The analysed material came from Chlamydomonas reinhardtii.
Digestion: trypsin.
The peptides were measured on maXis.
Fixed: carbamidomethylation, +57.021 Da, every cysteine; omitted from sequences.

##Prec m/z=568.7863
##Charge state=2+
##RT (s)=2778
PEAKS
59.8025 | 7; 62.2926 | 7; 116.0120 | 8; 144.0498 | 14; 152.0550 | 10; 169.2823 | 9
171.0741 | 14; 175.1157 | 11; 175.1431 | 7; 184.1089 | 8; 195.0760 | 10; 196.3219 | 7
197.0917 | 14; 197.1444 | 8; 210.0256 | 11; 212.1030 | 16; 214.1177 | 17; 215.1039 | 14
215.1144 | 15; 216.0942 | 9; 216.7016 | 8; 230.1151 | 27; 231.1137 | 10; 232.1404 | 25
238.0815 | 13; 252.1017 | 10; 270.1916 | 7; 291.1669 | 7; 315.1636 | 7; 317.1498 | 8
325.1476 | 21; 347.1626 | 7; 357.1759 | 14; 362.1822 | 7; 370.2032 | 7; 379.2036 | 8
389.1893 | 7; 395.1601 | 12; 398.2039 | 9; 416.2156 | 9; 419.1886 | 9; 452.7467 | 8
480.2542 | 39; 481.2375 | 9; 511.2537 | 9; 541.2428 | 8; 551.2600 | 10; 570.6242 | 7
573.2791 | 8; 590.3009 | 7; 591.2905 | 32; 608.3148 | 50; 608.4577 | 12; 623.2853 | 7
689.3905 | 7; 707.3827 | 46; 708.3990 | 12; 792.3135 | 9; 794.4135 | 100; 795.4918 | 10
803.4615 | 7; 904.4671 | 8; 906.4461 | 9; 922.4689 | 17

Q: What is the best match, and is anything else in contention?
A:
- [Acetyl]-ATQSVQTFGR (firm)

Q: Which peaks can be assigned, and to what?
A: y1 (175.1157), b2-H2O (197.0917), int. TQ-H2O (212.1030), b2 (215.1039), y2-NH3 (215.1144), int. TQ (230.1151), y2 (232.1404), a3 (315.1636), b3-H2O (325.1476), y3-NH3 (362.1822), y3 (379.2036), int. TQSV (416.2156), y4 (480.2542), b5-H2O (511.2537), y5-H2O (590.3009), y5-NH3 (591.2905), y5 (608.3148), y6 (707.3827), y7 (794.4135), y8-H2O (904.4671), y8 (922.4689)

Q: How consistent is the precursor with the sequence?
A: Using the theoretical m/z of 568.7884, one obtains an error of -3.6 ppm.